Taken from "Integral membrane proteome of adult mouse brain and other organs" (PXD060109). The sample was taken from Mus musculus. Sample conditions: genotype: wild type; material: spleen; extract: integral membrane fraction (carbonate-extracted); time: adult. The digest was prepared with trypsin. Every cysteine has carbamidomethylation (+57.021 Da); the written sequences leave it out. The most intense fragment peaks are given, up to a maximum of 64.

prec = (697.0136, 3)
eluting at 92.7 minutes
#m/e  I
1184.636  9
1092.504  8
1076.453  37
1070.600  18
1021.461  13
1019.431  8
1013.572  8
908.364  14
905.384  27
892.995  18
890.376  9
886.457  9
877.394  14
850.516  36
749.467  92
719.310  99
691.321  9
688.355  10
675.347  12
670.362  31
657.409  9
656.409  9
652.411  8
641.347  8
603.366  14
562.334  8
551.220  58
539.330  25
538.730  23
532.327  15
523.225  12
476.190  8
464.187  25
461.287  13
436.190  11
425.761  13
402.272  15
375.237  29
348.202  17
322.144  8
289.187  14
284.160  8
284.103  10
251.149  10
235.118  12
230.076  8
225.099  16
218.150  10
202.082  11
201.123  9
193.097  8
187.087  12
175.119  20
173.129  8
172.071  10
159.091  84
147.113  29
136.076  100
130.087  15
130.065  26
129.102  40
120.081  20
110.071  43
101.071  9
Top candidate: [Formyl]-GGSPHSPAWNGYTPLHIAAK
Confidence: 0.80
Also possible: other (prob. 0.20)
Measured neutral mass: 2088.019 Da
Peak labels: 136.076: immonium Y; 719.310: b8; 749.467: y7; 159.091: immonium W; 551.220: b6; 110.071: immonium H; 129.102: y1-H2O; 1076.453: b11; 850.516: y8; 375.237: y7(2+); 147.113: y1; 905.384: b9; 539.330: y5; 464.187: b5; 538.730: b11(2+); 1070.600: y10; 348.202: internal-PLH; 225.099: internal-HS; 532.327: internal-PLHIA; 130.087: y1-NH3; 402.272: y4; 289.187: y3; 877.394: a9; 425.761: y8(2+); 461.287: internal-PLHI; 235.118: internal-PH; 523.225: a6; 436.190: a5; 202.082: a3; 172.071: internal-NG; 251.149: internal-LH; 218.150: y2; 1184.636: y11; 201.123: y2-NH3; 230.076: b3; 652.411: y6; 1013.572: y9; 1019.431: b10